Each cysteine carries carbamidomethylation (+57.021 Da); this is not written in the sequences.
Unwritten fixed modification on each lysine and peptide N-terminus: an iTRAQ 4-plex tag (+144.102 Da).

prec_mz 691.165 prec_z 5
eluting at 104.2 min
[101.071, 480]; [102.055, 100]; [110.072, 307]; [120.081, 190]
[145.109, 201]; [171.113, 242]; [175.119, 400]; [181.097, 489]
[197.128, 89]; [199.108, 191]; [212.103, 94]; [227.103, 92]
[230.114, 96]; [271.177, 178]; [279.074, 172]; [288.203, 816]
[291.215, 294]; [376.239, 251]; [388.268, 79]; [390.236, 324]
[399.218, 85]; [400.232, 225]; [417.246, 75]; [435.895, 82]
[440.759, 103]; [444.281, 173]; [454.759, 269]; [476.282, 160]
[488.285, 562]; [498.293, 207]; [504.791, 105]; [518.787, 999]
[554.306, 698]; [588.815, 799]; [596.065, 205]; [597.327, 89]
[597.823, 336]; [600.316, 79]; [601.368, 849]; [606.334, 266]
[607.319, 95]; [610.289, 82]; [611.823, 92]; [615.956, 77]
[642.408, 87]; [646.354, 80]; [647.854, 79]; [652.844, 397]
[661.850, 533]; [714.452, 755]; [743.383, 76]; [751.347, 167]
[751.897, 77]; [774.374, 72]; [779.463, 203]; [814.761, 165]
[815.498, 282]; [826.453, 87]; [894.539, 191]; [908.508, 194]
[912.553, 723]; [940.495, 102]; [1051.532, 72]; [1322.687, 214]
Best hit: LRVEHEQASQPT(+79.97)PEKAQQNPTLLAELR - probable, 95%
Mods: phosphorylation on T12 | Bond coverage: 15 of 26 | Source protein: Dystrobrevin alpha (Dtna, Q9D2N4) | Taxon: Mus musculus | Measured neutral mass: 3450.789 Da
Peak identities:
[101.071, 480] imm(Q); [102.055, 100] imm(E); [110.072, 307] imm(H); [120.081, 190] unknown
[145.109, 201] intact tag; [171.113, 242] internal PT-CO; [175.119, 400] y1; [181.097, 489] internal PT-H2O
[197.128, 89] unknown; [199.108, 191] internal PT; [212.103, 94] internal NP; [227.103, 92] internal PE
[230.114, 96] unknown; [271.177, 178] y2-NH3; [279.074, 172] internal PT(+79.97); [288.203, 816] y2
[291.215, 294] unknown; [376.239, 251] unknown; [388.268, 79] unknown; [390.236, 324] b5 2+
[399.218, 85] unknown; [400.232, 225] unknown; [417.246, 75] y3; [435.895, 82] unknown
[440.759, 103] unknown; [444.281, 173] unknown; [454.759, 269] b6 2+; [476.282, 160] unknown
[488.285, 562] y4; [498.293, 207] unknown; [504.791, 105] y9-H2O 2+; [518.787, 999] b7 2+
[554.306, 698] b8 2+; [588.815, 799] b9-H2O 2+; [596.065, 205] unknown; [597.327, 89] unknown
[597.823, 336] b9 2+; [600.316, 79] unknown; [601.368, 849] y5; [606.334, 266] unknown
[607.319, 95] unknown; [610.289, 82] unknown; [611.823, 92] unknown; [615.956, 77] unknown
[642.408, 87] b4; [646.354, 80] unknown; [647.854, 79] unknown; [652.844, 397] b10-H2O 2+
[661.850, 533] b10 2+; [714.452, 755] y6; [743.383, 76] unknown; [751.347, 167] unknown
[751.897, 77] b12-H3PO4 2+; [774.374, 72] unknown; [779.463, 203] b5; [814.761, 165] unknown
[815.498, 282] y7; [826.453, 87] internal PEKAQQ; [894.539, 191] y8-H2O; [908.508, 194] b6
[912.553, 723] y8; [940.495, 102] unknown; [1051.532, 72] unknown; [1322.687, 214] b10

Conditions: The sample originates from Mus musculus. Conditions of this sample: material: primary astrocytes; extract: singly phosphorylated peptides; fraction: 2. Proteolysis: trypsin. Source instrument: Q Exactive.